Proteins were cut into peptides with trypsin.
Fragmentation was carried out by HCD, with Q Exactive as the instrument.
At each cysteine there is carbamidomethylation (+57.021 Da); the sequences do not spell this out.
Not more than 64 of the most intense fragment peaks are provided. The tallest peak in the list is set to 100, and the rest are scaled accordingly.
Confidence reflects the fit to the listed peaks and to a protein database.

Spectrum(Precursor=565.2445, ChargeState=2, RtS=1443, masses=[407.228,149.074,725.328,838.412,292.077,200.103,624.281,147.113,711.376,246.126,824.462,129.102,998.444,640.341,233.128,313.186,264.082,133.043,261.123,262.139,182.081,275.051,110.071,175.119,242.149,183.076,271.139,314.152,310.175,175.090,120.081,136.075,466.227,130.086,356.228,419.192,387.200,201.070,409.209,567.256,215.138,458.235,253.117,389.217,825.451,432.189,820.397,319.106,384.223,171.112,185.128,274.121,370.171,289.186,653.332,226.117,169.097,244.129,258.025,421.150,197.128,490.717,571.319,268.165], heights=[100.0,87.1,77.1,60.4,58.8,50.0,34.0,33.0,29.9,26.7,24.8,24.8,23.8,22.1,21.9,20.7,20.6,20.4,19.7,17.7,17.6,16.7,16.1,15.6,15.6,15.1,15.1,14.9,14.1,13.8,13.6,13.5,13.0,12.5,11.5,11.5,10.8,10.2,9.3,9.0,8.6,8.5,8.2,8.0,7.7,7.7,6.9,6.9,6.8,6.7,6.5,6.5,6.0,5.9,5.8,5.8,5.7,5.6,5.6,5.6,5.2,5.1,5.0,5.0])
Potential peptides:
  MCLTGCPYK (65%)
  MCITGCPYK (30%)
Leucine and isoleucine cannot be told apart here.
Precursor neutral mass: 1128.474 Da
Peak assignments for the leading candidate: y(1)-H2O at 129.102 | y(1)-NH3 at 130.086 | immonium C(cam) at 133.043 | immonium Y at 136.075 | y(1) at 147.113 | a(2) at 264.082 | b(2) at 292.077 | y(2) at 310.175 | internal TGC at 319.106 | y(3)-H2O at 389.217 | y(3) at 407.228 | internal CPY at 421.150 | internal CLTG at 432.189 | y(8)-H2O^2 at 490.717 | y(4) at 567.256 | y(5) at 624.281 | y(6) at 725.328 | y(7)-H2O at 820.397 | y(7) at 838.412 | y(8) at 998.444